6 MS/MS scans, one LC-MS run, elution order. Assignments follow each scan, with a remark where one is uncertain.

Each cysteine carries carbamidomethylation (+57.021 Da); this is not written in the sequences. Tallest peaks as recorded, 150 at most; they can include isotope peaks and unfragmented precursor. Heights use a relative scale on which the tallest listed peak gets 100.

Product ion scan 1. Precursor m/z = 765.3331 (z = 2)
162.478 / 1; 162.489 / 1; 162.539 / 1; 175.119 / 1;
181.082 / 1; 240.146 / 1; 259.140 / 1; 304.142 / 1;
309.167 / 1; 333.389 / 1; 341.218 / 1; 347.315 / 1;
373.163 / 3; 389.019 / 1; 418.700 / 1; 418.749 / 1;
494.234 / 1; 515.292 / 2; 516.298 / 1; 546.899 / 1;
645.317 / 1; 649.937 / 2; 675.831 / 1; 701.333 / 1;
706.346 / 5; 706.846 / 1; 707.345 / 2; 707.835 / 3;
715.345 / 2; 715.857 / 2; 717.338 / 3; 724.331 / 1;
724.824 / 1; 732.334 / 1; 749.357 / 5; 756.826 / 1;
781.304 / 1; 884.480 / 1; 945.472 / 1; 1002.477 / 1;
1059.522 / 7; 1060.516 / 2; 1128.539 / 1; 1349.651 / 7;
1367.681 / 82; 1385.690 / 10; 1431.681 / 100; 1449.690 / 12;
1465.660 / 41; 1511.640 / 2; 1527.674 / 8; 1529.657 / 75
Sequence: RM[+15.9949]S[+79.9663]GGPVPSASMTR (confidence 90%)
Molecular formula: C57H101N20O23PS2 | Cleavages seen: 6 of 13 | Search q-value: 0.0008 | Order not fixed by the main ion series: R1-M2, P6-V7, P8-A10, S11-T13
Assigned peaks: 175.119 y1; 240.146 b2-CH4SO; 259.140 y2-NH3; 304.142 b2; 373.163 b3-H3PO4; 494.234 y4; 732.334 y7-NH3; 749.357 y7; 756.826 parent-NH3^2; 781.304 b7; 945.472 y9; 1059.522 y11; 1128.539 y12-H3PO4; 1529.657 parent

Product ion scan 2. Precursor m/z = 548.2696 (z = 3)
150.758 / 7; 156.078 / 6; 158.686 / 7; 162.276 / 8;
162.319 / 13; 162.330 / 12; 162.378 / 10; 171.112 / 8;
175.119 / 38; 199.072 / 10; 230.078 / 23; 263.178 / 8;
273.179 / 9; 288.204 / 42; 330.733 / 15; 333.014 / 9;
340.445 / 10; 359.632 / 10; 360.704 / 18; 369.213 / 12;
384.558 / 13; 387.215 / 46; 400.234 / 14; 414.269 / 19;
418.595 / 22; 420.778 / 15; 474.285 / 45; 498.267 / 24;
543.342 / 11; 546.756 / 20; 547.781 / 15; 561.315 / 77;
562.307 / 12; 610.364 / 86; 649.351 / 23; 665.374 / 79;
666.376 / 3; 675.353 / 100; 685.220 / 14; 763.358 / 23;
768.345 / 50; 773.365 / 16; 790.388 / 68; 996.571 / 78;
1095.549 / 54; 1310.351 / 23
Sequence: KKTS[+79.9663]LNTDNSWIR (confidence 55%) or KKT[+79.9663]SLNTDNSWIR (confidence 25%) or KKTSLNT[+79.9663]DNSWIR (confidence 15%)
The site of the modification is ambiguous.
Assigned peaks, taking the likeliest candidate: 171.112 b3-NH3^2; 175.119 y1; 288.204 y2; 474.285 y3; 561.315 y4; 675.353 y5; 773.365 y6-NH3; 790.388 y6

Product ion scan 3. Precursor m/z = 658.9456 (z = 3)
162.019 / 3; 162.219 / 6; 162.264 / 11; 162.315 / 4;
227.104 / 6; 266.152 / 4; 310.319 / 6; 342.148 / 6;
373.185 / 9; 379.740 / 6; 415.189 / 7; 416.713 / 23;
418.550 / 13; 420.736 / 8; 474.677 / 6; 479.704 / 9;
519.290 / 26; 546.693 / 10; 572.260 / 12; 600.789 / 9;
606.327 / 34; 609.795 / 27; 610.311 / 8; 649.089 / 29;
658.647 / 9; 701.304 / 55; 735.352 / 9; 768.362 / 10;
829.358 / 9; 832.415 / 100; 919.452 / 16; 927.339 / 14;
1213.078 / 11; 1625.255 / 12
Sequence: RTMS[+79.9663]NEQESPESPFQK (confidence 65%) or RT[+79.9663]MSNEQESPESPFQK (confidence 25%)
The site of the modification is ambiguous.
Protein match: Reticulon (rtn3, A0A6P6PNP2)
Assigned peaks, taking the likeliest candidate: 227.104 PE internal; 373.185 PFQ internal; 415.189 b7-H3PO4^2; 416.713 y7^2; 479.704 b8-H3PO4^2; 519.290 y4; 572.260 b5-H3PO4; 606.327 y5; 701.304 b6-H3PO4; 829.358 b7-H3PO4; 832.415 y7; 919.452 y8; 927.339 b7

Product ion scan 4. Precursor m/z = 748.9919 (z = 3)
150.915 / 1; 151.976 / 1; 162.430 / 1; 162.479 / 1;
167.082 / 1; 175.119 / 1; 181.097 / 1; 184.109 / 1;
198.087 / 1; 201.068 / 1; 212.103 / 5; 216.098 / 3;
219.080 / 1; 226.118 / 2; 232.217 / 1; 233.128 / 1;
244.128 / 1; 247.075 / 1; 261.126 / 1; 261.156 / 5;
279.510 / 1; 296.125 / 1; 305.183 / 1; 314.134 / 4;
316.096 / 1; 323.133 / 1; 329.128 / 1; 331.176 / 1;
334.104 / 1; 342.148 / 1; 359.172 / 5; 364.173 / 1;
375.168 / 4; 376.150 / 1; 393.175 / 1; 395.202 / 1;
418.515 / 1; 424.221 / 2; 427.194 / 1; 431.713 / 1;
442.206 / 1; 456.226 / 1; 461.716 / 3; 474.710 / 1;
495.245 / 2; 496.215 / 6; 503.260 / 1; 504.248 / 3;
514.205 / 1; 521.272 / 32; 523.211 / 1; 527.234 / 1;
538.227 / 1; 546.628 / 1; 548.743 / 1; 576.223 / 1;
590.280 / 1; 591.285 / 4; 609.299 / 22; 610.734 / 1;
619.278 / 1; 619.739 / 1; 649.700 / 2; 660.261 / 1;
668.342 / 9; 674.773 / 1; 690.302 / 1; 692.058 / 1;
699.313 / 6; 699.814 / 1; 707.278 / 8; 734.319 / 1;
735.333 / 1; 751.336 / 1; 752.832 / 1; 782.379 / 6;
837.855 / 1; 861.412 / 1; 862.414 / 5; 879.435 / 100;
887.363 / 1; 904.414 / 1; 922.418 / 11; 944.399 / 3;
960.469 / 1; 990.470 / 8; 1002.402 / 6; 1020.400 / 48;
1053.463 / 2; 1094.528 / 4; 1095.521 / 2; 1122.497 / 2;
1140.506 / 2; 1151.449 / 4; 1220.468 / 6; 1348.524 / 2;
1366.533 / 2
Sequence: TSTHS[+79.9663]LPTDMSQPNFPYNK (confidence 50%) or TS[+79.9663]THSLPTDMSQPNFPYNK (confidence 25%) or TST[+79.9663]HSLPTDMSQPNFPYNK (confidence 15%) or T[+79.9663]STHSLPTDMSQPNFPYNK (confidence 10%)
The site of the modification is ambiguous.
Protein match: Actin-binding LIM protein 2 (LOC113111849, A0A6P6QGS8)
Assigned peaks, taking the likeliest candidate: 184.109 PN-CO internal; 198.087 SQ-H2O internal; 201.068 MS-H2O internal; 212.103 PN internal; 216.098 SQ internal; 219.080 MS internal; 226.118 QP internal; 244.128 y2-NH3; 247.075 DM internal; 261.156 y2; 296.125 PTD-H2O internal; 314.134 PTD internal; 359.172 PNF internal; 375.168 PYN internal; 424.221 y3; 427.194 b4; 431.713 y7-NH3^2; 456.226 PNFP internal; 461.716 b9-H3PO4^2; 496.215 b5-H3PO4; 503.260 y4-H2O; 504.248 y8^2; 521.272 y4; 527.234 b10-H3PO4^2; 576.223 b10^2; 609.299 b6-H3PO4; 610.734 b11-H2O^2; 619.739 b11^2; 660.261 PTDMSQ internal; 668.342 y5; 674.773 b12-H2O^2; 707.278 b6; 782.379 y6; 862.414 y7-NH3; 879.435 y7; 887.363 b8-H2O; 922.418 b9-H3PO4; 990.470 y8-NH3; 1002.402 b9-H2O; 1020.400 b9; 1053.463 b10-H3PO4; 1094.528 y9; 1140.506 b11-H3PO4; 1151.449 b10; 1220.468 b11-H2O; 1348.524 b12-H2O; 1366.533 b12

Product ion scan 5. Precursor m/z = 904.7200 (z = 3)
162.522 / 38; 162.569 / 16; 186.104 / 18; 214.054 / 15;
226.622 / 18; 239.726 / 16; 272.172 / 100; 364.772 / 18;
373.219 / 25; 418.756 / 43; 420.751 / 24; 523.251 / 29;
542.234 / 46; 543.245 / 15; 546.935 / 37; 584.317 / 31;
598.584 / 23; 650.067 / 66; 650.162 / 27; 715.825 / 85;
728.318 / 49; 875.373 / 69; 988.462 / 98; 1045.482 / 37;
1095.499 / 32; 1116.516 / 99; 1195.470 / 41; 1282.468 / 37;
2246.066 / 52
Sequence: [+42.0106]-ASHGFWFLGAENASGDGSQS[+79.9663]PNTPR (confidence 70%) or [+42.0106]-ASHGFWFLGAENASGDGS[+79.9663]QSPNTPR (confidence 15%)
The site of the modification is ambiguous.
Protein match: Glutamate decarboxylase 2 (GAD65, Q9IAT4)
Assigned peaks, taking the likeliest candidate: 272.172 y2; 373.219 y3; 523.251 b9^2; 542.234 b5; 584.317 y5; 715.825 b13^2; 728.318 b6; 875.373 b7; 988.462 b8; 1045.482 b9; 1116.516 b10; 1195.470 y11

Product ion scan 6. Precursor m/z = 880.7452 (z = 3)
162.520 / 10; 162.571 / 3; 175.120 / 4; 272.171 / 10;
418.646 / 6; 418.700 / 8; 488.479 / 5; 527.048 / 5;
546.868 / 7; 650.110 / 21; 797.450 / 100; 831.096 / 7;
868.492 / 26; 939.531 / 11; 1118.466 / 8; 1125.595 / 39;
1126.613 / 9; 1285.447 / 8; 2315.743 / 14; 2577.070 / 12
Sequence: S[+79.9663]SSSEIS[+79.9663]PPALSVIGEAAPVSLEPR (confidence 15%) or SS[+79.9663]SSEIS[+79.9663]PPALSVIGEAAPVSLEPR (confidence 15%) or SSSS[+79.9663]EIS[+79.9663]PPALSVIGEAAPVSLEPR (confidence 10%) or SSS[+79.9663]SEIS[+79.9663]PPALSVIGEAAPVSLEPR (confidence 10%)
The site of the modification is ambiguous.
Assigned peaks, taking the likeliest candidate: 175.120 y1; 272.171 y2; 797.450 y7; 868.492 y8; 939.531 y9; 1125.595 y11

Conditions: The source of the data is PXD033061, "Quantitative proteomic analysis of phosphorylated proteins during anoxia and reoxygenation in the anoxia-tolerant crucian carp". organism=Carassius carassius. The study asks how protein phosphorylation in the brain and liver of the anoxia-tolerant crucian carp changes during anoxia and reoxygenation. Fish were kept 5 days in normoxia, 5 days in anoxia, or 5 days in anoxia followed by 1 day of reoxygenation, and phosphopeptides were quantified label-free. This deposit holds only brain runs. Conditions of this sample: material: brain; extract: phosphopeptides (TiO2 enrichment). Protein cleavage by trypsin. The measurements were made on Q Exactive.